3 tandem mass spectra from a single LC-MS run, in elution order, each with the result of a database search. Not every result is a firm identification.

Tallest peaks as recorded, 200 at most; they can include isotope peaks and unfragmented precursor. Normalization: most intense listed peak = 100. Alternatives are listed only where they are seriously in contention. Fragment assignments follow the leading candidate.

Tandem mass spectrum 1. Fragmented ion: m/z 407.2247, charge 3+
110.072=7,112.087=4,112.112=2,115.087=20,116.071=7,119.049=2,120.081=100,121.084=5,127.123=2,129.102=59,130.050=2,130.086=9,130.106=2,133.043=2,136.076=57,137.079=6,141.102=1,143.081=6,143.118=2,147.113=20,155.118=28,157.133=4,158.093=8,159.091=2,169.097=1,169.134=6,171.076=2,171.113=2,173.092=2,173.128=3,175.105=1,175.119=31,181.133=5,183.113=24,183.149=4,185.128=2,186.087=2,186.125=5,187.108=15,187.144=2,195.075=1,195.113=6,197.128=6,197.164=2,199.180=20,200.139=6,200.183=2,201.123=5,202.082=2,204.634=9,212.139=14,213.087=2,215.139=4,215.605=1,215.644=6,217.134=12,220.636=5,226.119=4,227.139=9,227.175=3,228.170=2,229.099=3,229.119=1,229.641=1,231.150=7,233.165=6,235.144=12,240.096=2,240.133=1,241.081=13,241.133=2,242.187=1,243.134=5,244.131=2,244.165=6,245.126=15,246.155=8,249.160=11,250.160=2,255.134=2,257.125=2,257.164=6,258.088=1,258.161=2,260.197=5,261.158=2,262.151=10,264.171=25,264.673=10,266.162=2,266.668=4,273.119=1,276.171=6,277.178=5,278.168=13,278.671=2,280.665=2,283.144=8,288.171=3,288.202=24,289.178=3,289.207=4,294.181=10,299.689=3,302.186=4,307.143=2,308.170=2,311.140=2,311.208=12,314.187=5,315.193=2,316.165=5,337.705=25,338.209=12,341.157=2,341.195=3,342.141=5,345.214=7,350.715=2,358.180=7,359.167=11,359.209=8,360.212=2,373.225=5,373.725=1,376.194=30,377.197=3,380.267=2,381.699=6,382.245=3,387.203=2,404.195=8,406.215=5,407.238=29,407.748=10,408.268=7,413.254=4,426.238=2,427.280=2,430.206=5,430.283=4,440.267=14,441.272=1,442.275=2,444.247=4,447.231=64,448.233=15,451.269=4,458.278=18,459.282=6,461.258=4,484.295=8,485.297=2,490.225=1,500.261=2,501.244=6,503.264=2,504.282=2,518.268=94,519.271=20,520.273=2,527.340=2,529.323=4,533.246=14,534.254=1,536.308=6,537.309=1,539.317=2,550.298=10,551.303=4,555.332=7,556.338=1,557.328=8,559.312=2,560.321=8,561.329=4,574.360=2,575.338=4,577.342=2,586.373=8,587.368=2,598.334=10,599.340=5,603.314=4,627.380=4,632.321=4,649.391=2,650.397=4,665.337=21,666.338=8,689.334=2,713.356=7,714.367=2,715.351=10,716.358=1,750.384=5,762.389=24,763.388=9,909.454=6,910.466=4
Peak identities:
| m/z | ion |
|---|---|
| 175.119 | y1 +R |
| 262.151 | y2 +S |
| 376.194 | y3 +N |
| 447.231 | y4 +A |
| 518.268 | y5 +A |
| 665.337 | y6 +F |
| 762.389 | y7 +P |
| 381.699 | y7^2+ |
| 909.454 | y8 +F |
| 183.113 | b2 +(+26)-VG |
| 311.208 | b3 +K |
| 458.278 | b4 +F |
| 229.641 | b4^2+ |
| 555.332 | b5 +P |
| 278.168 | b5^2+ |
| 158.093 | y1-17 |
| 245.126 | y2-17 |
| 358.180 | y3-18 |
| 359.167 | y3-17 |
| 430.206 | y4-17 |
| 215.605 | y4-17^2+ |
| 500.261 | y5-18 |
| 501.244 | y5-17 |
| 294.181 | b3-17 |
| 440.267 | b4-18 |
| 220.636 | b4-18^2+ |
| 155.118 | a2 |
| 430.283 | a4 |
| 115.087 | int. AA-28 |
| 143.081 | int. AA |
| 186.087 | int. AN |
| 186.125 | int. GK |
| 202.082 | int. NS |
| 257.125 | int. AAN |
| 273.119 | int. ANS |
| 276.171 | int. KF |
| 316.165 | int. PFA |
| 373.225 | int. KFP |
| 387.203 | int. PFAA |
| 404.195 | int. FAAN |
| 112.087 | imm(R-17) |
| 120.081 | imm(F) |
| 121.084 | imm(F) 13C |
| 278.671 | b5^2+ 13C |
| 377.197 | y3 13C |
| 441.272 | b4-18 13C |
| 448.233 | y4 13C |
| 459.282 | b4 13C |
| 519.271 | y5 13C |
| 520.273 | y5 13C2 |
| 556.338 | b5 13C |
| 666.338 | y6 13C |
| 763.388 | y7 13C |
Top hit: (+26)-VGKFPFAANSR
Confidence: fairly confident

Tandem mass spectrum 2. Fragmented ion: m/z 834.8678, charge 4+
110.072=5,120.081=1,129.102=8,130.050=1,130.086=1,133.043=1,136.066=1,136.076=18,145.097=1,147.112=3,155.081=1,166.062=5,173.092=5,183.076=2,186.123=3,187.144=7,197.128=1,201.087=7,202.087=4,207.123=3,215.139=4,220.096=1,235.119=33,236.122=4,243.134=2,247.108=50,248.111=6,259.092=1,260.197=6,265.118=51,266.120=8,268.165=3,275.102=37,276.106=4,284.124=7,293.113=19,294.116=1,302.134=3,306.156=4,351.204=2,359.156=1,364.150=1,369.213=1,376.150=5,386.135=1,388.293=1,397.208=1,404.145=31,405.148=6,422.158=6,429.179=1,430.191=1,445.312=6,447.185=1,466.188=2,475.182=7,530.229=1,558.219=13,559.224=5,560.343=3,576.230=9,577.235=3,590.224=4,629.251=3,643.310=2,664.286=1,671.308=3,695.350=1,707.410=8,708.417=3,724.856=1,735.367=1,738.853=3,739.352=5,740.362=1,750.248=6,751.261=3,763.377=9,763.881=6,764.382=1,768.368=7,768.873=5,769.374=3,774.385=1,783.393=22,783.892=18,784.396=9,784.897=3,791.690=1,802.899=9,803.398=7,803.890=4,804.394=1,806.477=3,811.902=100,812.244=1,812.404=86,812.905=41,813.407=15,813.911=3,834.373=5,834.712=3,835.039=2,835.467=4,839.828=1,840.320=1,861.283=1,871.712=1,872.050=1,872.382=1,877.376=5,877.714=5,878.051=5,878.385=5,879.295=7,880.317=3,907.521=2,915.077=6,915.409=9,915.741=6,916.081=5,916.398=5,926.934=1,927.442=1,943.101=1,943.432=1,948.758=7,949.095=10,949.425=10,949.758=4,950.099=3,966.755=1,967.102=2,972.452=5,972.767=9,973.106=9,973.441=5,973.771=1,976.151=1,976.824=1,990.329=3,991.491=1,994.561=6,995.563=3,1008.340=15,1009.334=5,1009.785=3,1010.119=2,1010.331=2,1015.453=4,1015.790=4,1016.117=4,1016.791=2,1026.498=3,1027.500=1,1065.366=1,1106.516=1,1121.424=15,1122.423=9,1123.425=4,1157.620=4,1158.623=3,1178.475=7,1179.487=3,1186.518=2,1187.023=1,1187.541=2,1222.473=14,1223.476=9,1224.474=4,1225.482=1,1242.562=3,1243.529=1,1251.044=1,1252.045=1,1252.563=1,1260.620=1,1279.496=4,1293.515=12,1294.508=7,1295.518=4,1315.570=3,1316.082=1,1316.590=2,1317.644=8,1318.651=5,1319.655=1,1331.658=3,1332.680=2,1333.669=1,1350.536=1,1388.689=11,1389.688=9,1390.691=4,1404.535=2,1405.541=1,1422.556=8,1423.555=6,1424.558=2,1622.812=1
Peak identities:
| m/z | ion |
|---|---|
| 147.112 | y1 +K |
| 260.197 | y2 +L |
| 445.312 | y3 +K(cam) |
| 560.343 | y4 +D |
| 707.410 | y5 +F |
| 806.477 | y6 +V |
| 907.521 | y7 +T |
| 994.561 | y8 +S |
| 1157.620 | y9 +Y |
| 1317.644 | y10 +C(cam) |
| 1388.689 | y11 +A |
| 763.377 | y12^2+ +H |
| 1622.812 | y13 +P |
| 811.902 | y13^2+ |
| 926.934 | y15^2+ +DD |
| 1026.498 | y17^2+ +AK |
| 1106.516 | y18^2+ +C(cam) |
| 1186.518 | y19^2+ +C(cam) |
| 1251.044 | y20^2+ +E |
| 1315.570 | y21^2+ +E |
| 877.376 | y21^3+ |
| 915.077 | y22^3+ +L |
| 948.758 | y23^3+ +T |
| 1015.453 | y25^3+ +EA |
| 293.113 | b2 +EY |
| 422.158 | b3 +E |
| 129.102 | y1-18 |
| 130.086 | y1-17 |
| 802.899 | y13-18^2+ |
| 275.102 | b2-18 |
| 404.145 | b3-18 |
| 475.182 | b4-18 |
| 576.230 | b5-18 |
| 265.118 | a2 |
| 145.097 | int. AT-28 |
| 155.081 | int. AT-18 |
| 173.092 | int. AT |
| 183.076 | int. EA-18 |
| 187.144 | int. TL-28 |
| 197.128 | int. TL-18 |
| 201.087 | int. EA |
| 207.123 | int. PH-28 |
| 215.139 | int. TL |
| 235.119 | int. PH |
| 243.134 | int. LE |
| 259.092 | int. EE |
| 284.124 | int. EAT-18 |
| 302.134 | int. EAT |
| 306.156 | int. PHA |
| 359.156 | int. KDD |
| 364.150 | int. YEA |
| 430.191 | int. AKDD |
| 466.188 | int. PHAC(cam) |
| 629.251 | int. PHAC(cam)Y |
| 110.072 | imm(H) |
| 120.081 | imm(F) |
| 133.043 | imm(C(cam)) |
| 136.076 | imm(Y) |
| 236.122 | int. PH 13C |
| 266.120 | a2 13C |
| 276.106 | b2-18 13C |
| 294.116 | b2 13C |
| 405.148 | b3-18 13C |
| 577.235 | b5-18 13C |
| 708.417 | y5 13C |
| 763.881 | y12^2+ 13C |
| 764.382 | y12^2+ 13C2 |
| 803.398 | y13-18^2+ 13C |
| 812.404 | y13^2+ 13C |
| 812.905 | y13^2+ 13C2 |
| 813.407 | y13^2+ 13C3 |
| 877.714 | y21^3+ 13C |
| 878.051 | y21^3+ 13C2 |
| 878.385 | y21^3+ 13C3 |
| 915.409 | y22^3+ 13C |
| 915.741 | y22^3+ 13C2 |
| 916.081 | y22^3+ 13C3 |
| 927.442 | y15^2+ 13C |
| 949.095 | y23^3+ 13C |
| 949.425 | y23^3+ 13C2 |
| 949.758 | y23^3+ 13C3 |
| 995.563 | y8 13C |
| 1015.790 | y25^3+ 13C |
| 1016.117 | y25^3+ 13C2 |
| 1158.623 | y9 13C |
| 1187.023 | y19^2+ 13C |
| 1316.082 | y21^2+ 13C |
| 1316.590 | y21^2+ 13C2 |
| 1318.651 | y10 13C |
| 1319.655 | y10 13C2 |
| 1389.688 | y11 13C |
| 1390.691 | y11 13C2 |
Top hit: EYEATLEEC(cam)C(cam)AKDDPHAC(cam)YSTVFDK(cam)LK
Confidence: leaning
Other candidates: EYEATLEEC(cam)C(cam)AKDDPHAC(cam)YSTVFD(cam)KLK [doubtful]
The peaks do not settle the modification site.

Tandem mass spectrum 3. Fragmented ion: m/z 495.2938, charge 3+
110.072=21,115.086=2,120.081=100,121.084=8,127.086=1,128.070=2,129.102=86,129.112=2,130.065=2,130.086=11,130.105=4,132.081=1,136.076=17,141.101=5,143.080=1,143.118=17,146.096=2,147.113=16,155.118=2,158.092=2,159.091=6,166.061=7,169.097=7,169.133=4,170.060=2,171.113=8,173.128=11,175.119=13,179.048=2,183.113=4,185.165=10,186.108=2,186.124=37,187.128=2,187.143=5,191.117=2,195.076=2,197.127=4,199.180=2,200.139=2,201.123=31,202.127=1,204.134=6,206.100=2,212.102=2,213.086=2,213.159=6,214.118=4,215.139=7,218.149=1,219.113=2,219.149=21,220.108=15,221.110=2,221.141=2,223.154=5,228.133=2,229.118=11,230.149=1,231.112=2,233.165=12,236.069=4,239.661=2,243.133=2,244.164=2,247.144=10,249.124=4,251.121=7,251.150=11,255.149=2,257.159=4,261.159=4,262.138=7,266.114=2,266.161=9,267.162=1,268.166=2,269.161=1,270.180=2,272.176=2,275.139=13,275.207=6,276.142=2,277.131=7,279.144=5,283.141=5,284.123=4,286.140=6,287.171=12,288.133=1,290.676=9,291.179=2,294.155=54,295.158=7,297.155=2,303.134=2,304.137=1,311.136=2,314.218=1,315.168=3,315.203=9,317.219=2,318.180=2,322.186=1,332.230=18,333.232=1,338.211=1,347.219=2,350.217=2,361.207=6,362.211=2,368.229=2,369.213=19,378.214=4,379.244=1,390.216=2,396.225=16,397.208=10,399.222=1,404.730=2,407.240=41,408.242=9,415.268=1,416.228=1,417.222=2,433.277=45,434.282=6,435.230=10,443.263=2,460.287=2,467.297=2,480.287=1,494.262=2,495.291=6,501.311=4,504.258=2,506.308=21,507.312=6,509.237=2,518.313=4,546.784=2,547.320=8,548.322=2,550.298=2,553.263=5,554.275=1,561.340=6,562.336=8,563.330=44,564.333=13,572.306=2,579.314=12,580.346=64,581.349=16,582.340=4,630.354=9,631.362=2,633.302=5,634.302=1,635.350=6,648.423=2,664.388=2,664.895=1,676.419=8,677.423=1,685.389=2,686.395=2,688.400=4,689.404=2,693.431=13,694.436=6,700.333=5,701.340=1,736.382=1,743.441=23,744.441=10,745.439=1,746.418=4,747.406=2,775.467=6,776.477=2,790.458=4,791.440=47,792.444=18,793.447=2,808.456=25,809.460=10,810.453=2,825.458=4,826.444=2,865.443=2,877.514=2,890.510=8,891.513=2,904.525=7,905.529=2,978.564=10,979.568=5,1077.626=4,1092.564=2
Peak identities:
| m/z | ion |
|---|---|
| 147.113 | y1 +K |
| 275.207 | y2 +K |
| 332.230 | y3 +G |
| 433.277 | y4 +T |
| 580.346 | y5 +F |
| 290.676 | y5^2+ |
| 693.431 | y6 +I |
| 347.219 | y6^2+ |
| 808.456 | y7 +D |
| 404.730 | y7^2+ |
| 978.564 | y9 +GI |
| 1077.626 | y10 +V |
| 664.388 | y12^2+ +HL |
| 443.263 | y12^3+ |
| 294.155 | b2 +(cam)-VH |
| 407.240 | b3 +L |
| 506.308 | b4 +V |
| 563.330 | b5 +G |
| 676.419 | b6 +I |
| 791.440 | b7 +D |
| 396.225 | b7^2+ |
| 904.525 | b8 +I |
| 130.086 | y1-17 |
| 314.218 | y3-18 |
| 315.203 | y3-17 |
| 415.268 | y4-18 |
| 562.336 | y5-18 |
| 338.211 | y6-18^2+ |
| 129.102 | a1 |
| 266.161 | a2 |
| 379.244 | a3 |
| 648.423 | a6 |
| 495.291 | p^3+ |
| 143.118 | int. GI-28 |
| 171.113 | int. GI |
| 185.165 | int. LV-28 |
| 186.124 | int. GK |
| 201.123 | int. ID-28 |
| 213.159 | int. LV |
| 223.154 | int. HL-28 |
| 229.118 | int. ID |
| 231.112 | int. FT-18 |
| 233.165 | int. IF-28 |
| 249.124 | int. FT |
| 251.150 | int. HL |
| 261.159 | int. IF |
| 269.161 | int. TGK-18 |
| 270.180 | int. LVG |
| 286.140 | int. GID |
| 287.171 | int. TGK |
| 350.217 | int. HLV |
| 362.211 | int. IFT |
| 399.222 | int. GIDI |
| 110.072 | imm(H) |
| 120.081 | imm(F) |
| 121.084 | imm(F) 13C |
| 187.128 | int. GK 13C |
| 202.127 | int. ID-28 13C |
| 267.162 | a2 13C |
| 291.179 | y5^2+ 13C |
| 295.158 | b2 13C |
| 333.232 | y3 13C |
| 408.242 | b3 13C |
| 434.282 | y4 13C |
| 507.312 | b4 13C |
| 564.333 | b5 13C |
| 581.349 | y5 13C |
| 664.895 | y12^2+ 13C |
| 677.423 | b6 13C |
| 694.436 | y6 13C |
| 792.444 | b7 13C |
| 793.447 | b7 13C2 |
| 809.460 | y7 13C |
| 905.529 | b8 13C |
| 979.568 | y9 13C |
Top hit: (cam)-VHLVGIDIFTGKK
Confidence: tentative
Other candidates: VH(cam)LVGIDIFTGKK [doubtful]
The peaks do not settle the modification site.

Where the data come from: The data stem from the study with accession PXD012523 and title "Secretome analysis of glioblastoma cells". Organism of origin: Homo sapiens. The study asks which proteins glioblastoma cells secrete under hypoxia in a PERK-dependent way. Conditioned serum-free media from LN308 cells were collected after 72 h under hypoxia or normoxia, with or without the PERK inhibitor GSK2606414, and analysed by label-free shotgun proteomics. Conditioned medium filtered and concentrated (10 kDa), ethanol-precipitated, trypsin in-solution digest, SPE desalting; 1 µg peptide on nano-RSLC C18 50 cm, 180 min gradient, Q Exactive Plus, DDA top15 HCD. Conditions of this sample: strain: LN308 glioblastoma cell line; material: conditioned medium (secretome); medium: serum-free DMEM; extract: ethanol-precipitated proteins, tryptic digest. Digestion protease: trypsin. Note that fragmentation was by HCD.